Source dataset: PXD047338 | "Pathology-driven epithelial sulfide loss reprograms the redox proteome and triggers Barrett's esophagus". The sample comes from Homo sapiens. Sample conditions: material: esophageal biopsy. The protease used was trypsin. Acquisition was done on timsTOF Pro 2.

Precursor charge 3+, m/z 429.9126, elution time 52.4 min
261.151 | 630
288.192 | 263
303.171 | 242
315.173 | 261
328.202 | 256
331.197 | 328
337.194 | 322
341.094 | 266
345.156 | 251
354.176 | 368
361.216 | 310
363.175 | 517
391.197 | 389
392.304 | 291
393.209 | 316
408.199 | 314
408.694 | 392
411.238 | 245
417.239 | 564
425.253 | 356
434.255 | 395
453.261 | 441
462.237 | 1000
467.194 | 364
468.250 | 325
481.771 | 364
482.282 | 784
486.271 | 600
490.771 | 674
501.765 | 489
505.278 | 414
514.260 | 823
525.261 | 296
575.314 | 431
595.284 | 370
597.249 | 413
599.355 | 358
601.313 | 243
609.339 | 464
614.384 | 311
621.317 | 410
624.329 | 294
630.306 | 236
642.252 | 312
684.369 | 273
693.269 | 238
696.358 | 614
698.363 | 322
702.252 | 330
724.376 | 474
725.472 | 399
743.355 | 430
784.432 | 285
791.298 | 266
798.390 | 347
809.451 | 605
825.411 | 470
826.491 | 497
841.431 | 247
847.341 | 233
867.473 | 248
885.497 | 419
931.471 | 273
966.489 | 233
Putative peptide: VHAPGLNLS(-18.01)GVGGK
Probability correct: 0.40
Alternative assignments: another sequence or form [0.60]
Observed mass: 1286.716 Da
Peak labels:
* 462.237 = b5
* 490.771 = y11^2
* 261.151 = y3
* 696.358 = y8-NH3
* 809.451 = y9-NH3
* 486.271 = y6
* 417.239 = y5
* 575.314 = b6
* 505.278 = b11-H2O^2
* 481.771 = y11-H2O^2
* 599.355 = y7
* 468.250 = y6-H2O
* 393.209 = b8-NH3^2
* 784.432 = b8-H2O